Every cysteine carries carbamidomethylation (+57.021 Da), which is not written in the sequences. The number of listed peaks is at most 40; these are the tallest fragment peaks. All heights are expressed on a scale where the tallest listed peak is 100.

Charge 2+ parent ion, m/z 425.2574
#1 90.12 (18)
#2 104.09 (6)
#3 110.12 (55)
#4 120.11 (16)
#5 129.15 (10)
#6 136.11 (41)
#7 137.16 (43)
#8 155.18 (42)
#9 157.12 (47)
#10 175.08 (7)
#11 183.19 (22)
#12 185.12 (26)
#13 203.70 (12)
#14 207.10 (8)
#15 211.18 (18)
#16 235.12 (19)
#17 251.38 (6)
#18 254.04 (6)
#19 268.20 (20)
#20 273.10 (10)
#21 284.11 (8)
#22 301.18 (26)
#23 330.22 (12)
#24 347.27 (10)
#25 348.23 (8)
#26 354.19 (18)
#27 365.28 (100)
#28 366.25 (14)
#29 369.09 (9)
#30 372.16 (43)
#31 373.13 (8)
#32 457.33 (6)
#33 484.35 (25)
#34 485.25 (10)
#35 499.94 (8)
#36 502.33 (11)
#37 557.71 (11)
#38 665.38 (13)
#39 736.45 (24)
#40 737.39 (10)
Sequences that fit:
- LAYHPLK[Label:13C(6)15N(2)] (prob. 99%)
PTMs: a heavy SILAC label on K7 | Formula: C35[13C]6H64N8[15N]2O9 | Calculated monoisotopic mass: 848.5000 Da | Precursor mass error: +0.3 ppm | Matched intensity: 62% | Bond coverage: 6 of 6 | Protein: Protein Niban 2 (NIBAN2, Q96TA1) | Residues: 395-401
Fragment annotation: [(110.12, "immonium H"), (136.11, "immonium Y"), (137.16, "y1-H2O"), (155.18, "y1"), (157.12, "a2"), (185.12, "b2"), (268.20, "y2"), (330.22, "b3-H2O"), (347.27, "y3-H2O"), (365.28, "y3"), (366.25, "y3 isotope"), (457.33, "a4"), (484.35, "y4-H2O"), (502.33, "y4"), (665.38, "y5"), (736.45, "y6"), (737.39, "y6 isotope")]

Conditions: The specimen is from Homo sapiens. Measured on Orbitrap Fusion. Low-resolution MS/MS; allow 0.5 m/z on fragment masses.